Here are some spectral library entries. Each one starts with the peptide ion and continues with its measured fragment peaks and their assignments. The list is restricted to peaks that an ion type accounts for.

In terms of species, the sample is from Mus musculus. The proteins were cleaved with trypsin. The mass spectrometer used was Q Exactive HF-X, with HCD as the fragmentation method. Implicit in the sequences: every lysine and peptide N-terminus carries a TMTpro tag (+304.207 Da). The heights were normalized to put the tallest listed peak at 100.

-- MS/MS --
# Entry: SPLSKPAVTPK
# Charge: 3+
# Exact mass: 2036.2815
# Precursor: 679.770
"m/e","height","label"
"169.097","6","int PA"
"305.215","27","intact tag"
"364.252","10","a1+"
"392.247","62","b1+"
"451.320","22","y1+"
"520.343","4","int SK"
"548.373","100","y2+"
"561.363","31","b5++"
"574.390","6","a3+"
"602.384","12","b3+"
"631.410","9","y3-H2O+"
"645.408","20","b7++"
"649.421","28","y3+"
"674.944","4","y7++"
"689.416","10","b4+"
"694.940","13","b8++"
"718.460","6","y8++"
"730.479","10","y4-H2O+"
"745.466","15","b9++"
"748.489","8","y4+"
"819.528","4","y5+"
"823.530","13","y10++"
"898.569","5","y6-H2O+"
"916.579","47","y6+"
"1121.719","8","b5+"
"1489.929","8","b9+"
Estimated probability: 99%

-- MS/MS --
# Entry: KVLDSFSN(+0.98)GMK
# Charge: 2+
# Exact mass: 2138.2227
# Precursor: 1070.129
"m/e","height","label"
"120.082","42","F immonium"
"305.217","45","intact tag"
"451.325","51","y1+"
"582.366","13","y2+"
"639.388","100","y3+"
"709.528","15","a1+"
"737.525","70","b1+"
"750.940","11","b8++"
"754.416","15","y4+"
"808.599","9","a2+"
"836.594","39","b2+"
"841.448","23","y5+"
"949.679","26","b3+"
"988.518","10","y6+"
"1061.126","9","parent-H2O++"
"1064.707","90","b4+"
"1075.551","55","y7+"
"1151.739","13","b5+"
"1190.579","14","y8+"
"1280.807","11","b6-H2O+"
"1298.809","13","b6+"
"1303.658","15","y9+"
"1385.843","9","b7+"
"1402.736","21","y10+"
"1500.870","61","b8+"
"1557.897","11","b9+"
"1688.940","14","b10+"
Estimated probability: 99%

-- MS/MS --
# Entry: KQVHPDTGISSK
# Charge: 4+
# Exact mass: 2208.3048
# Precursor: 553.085
"m/e","height","label"
"110.072","49","H immonium"
"147.076","5","int SS-CO"
"175.072","5","int SS"
"185.092","6","int PD-CO"
"213.087","23","int PD"
"235.119","5","int HP"
"274.104","6","int DTG"
"296.125","6","int PDT-H2O"
"305.214","8","intact tag"
"314.135","10","int PDT"
"367.906","12","b4+++"
"369.262","5","b1++"
"371.156","21","int PDTG"
"433.292","32","b2++"
"438.600","34","b6+++"
"451.321","36","y1+"
"482.826","75","b3++"
"491.290","21","b8+++"
"538.353","45","y2+"
"551.356","100","b4++"
"607.376","6","y3-H2O+"
"625.385","99","y3+"
"657.397","10","b6++"
"698.912","4","b7-H2O++"
"727.426","4","b8-H2O++"
"736.432","13","b8++"
"738.470","9","y4+"
"795.492","12","y5+"
"896.537","11","y6+"
"964.648","4","b3+"
"1108.620","7","y8+"
Estimated probability: 99%